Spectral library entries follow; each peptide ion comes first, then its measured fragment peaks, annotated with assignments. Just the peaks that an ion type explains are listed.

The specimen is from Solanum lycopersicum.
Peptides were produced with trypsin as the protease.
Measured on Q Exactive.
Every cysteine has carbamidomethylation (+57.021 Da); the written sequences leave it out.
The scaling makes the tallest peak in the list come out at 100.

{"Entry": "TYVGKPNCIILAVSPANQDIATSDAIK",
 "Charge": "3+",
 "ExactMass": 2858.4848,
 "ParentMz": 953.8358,
 "peak_list": [[129.102, 27, "y1-H2O"], [136.075, 10, "imm Y"], [147.113, 10, "y1"], [169.097, 13, "internal PA"], [186.124, 11, "internal GK"], [237.124, 34, "a2"], [265.118, 29, "b2"], [485.217, 14, "internal PNCI"], [517.261, 15, "b9^2"], [549.300, 10, "b5"], [573.800, 24, "b10^2"], [598.303, 24, "internal PNCII"], [630.346, 9, "b11^2"], [630.846, 11, "b11^2 M+1"], [634.339, 27, "y6"], [672.345, 50, "y13^2"], [705.382, 39, "y7"], [715.859, 24, "y14^2"], [818.460, 27, "y8"], [933.478, 13, "y9"], [1033.520, 38, "b9"], [1061.551, 10, "y10"], [1146.602, 46, "b10"], [1175.592, 28, "y11"], [1246.645, 10, "y12"], [1343.684, 100, "y13"], [1430.706, 51, "y14"], [1529.795, 28, "y15"]]}
Reliability: secure, 99%

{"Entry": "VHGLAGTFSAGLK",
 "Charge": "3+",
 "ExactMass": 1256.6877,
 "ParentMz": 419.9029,
 "peak_list": [[110.072, 24, "imm H"], [120.081, 100, "imm F"], [129.103, 30, "y1-H2O"], [130.087, 27, "y1-NH3"], [143.118, 7, "internal GL-CO"], [147.113, 34, "y1"], [159.076, 3, "internal GT"], [171.113, 6, "internal GL"], [195.088, 7, "internal HG"], [209.141, 5, "a2"], [216.099, 13, "internal SAG"], [235.108, 5, "internal FS"], [237.135, 24, "b2"], [260.197, 14, "y2"], [294.157, 7, "b3"], [317.219, 17, "y3"], [388.258, 6, "y4"], [475.288, 35, "y5"], [618.342, 5, "b7-H2O"], [622.358, 12, "y6"]]}
Reliability: secure, 99%

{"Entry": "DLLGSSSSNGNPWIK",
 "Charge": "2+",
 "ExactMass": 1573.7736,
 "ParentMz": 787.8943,
 "peak_list": [[129.102, 41, "y1-H2O"], [130.086, 7, "y1-NH3"], [147.113, 22, "y1"], [171.113, 6, "internal LG"], [201.123, 100, "a2"], [229.118, 62, "b2"], [258.145, 5, "internal LGS"], [260.198, 15, "y2"], [284.139, 16, "internal PW"], [543.328, 49, "y4"], [714.397, 5, "y6"], [828.434, 12, "y7"], [915.467, 18, "y8"], [1002.508, 16, "y9"], [1089.530, 22, "y10"], [1176.568, 16, "y11"], [1233.586, 39, "y12"]]}
Reliability: secure, 99%